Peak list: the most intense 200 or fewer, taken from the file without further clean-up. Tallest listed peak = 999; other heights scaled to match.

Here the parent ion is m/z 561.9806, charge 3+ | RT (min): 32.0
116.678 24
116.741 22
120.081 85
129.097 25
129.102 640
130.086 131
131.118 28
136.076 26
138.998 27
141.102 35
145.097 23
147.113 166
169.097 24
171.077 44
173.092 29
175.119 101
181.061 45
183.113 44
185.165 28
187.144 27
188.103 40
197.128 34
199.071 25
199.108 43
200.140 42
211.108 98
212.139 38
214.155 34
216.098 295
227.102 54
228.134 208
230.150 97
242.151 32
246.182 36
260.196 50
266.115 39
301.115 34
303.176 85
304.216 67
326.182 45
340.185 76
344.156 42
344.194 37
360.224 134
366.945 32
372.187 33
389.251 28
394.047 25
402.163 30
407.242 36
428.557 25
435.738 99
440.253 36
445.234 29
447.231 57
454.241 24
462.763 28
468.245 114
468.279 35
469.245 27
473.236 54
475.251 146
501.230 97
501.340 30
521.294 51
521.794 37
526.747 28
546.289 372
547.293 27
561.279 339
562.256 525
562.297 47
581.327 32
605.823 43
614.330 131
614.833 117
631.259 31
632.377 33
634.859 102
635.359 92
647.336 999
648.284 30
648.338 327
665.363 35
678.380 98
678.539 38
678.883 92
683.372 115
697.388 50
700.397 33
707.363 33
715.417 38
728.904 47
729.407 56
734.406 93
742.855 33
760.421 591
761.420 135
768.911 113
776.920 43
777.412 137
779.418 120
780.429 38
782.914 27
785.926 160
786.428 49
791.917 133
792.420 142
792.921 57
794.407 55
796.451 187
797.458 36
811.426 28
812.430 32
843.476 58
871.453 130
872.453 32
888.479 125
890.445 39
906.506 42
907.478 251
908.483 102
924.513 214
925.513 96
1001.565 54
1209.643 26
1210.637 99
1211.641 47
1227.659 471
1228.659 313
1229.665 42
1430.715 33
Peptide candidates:
- INTKPELQITADNVK	near certain
Chemical formula: C73H126N20O25
Precursor mass error: -0.2 ppm
Share of listed intensity explained: 66%
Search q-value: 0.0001
Protein: Iron-sulfur cluster assembly SufBD family protein slr0076 (slr0076, Q55792)
Protein positions: 377-391
Precursor neutral mass: 1682.920 Da
Residues the ladder does not order: P5-E6
Peak labels:
- y1-H2O, 129.102
- y1-NH3, 130.086
- internal TA-CO, 145.097
- y1, 147.113
- internal TA, 173.092
- internal NT-CO, 188.103
- internal PE-CO, 199.108
- a2, 200.140
- b2-NH3, 211.108
- internal TK-H2O, 212.139
- internal LQ-CO, 214.155
- internal NT, 216.098
- internal PE, 227.102
- b2, 228.134
- internal TK, 230.150
- internal LQ, 242.151
- y2, 246.182
- internal ADN, 301.115
- internal NTK-H2O, 326.182
- internal PEL, 340.185
- internal NTK, 344.194
- y3, 360.224
- internal TADN, 402.163
- y8-H2O^2, 435.738
- b4-NH3, 440.253
- b8^2, 462.763
- internal PELQ, 468.245
- internal KPEL, 468.279
- internal PELQ isotope, 469.245
- y4, 475.251
- y5, 546.289
- y5 isotope, 547.293
- internal PELQI, 581.327
- y11-NH3^2, 605.823
- y11^2, 614.330
- y11^2 isotope, 614.833
- y6, 647.336
- y6 isotope, 648.338
- b6-H2O, 665.363
- y12^2, 678.380
- y12^2 isotope, 678.883
- b6, 683.372
- y13^2, 728.904
- y13^2 isotope, 729.407
- y7, 760.421
- y7 isotope, 761.420
- y14-H2O^2, 776.920
- y14-NH3^2, 777.412
- y14^2, 785.926
- y14^2 isotope, 786.428
- b7, 796.451
- b7 isotope, 797.458
- y8-NH3, 871.453
- y8-NH3 isotope, 872.453
- y8, 888.479
- b8-H2O, 906.506
- b8, 924.513
- b8 isotope, 925.513
- y9, 1001.565
- y11-H2O, 1209.643
- y11-NH3, 1210.637
- y11-NH3 isotope, 1211.641
- y11, 1227.659
- y11 isotope, 1228.659
- y11 2nd isotope, 1229.665

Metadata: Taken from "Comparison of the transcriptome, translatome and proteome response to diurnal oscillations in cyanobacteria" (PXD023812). Sampled organism(s): Synechocystis sp. PCC 6803 substr. GT-I. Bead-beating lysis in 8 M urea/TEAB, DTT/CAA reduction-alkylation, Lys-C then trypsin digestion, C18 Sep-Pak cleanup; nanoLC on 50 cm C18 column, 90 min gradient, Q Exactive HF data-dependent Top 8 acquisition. Experimental condition: strain: PCC 6803 substrain GT-I; material: cells; medium: BG-11; setting: turbidostat photobioreactor, artificial day-night light regime, 7% CO2. The digesting enzyme was trypsin. Instrument: Q Exactive HF (fragmentation by HCD).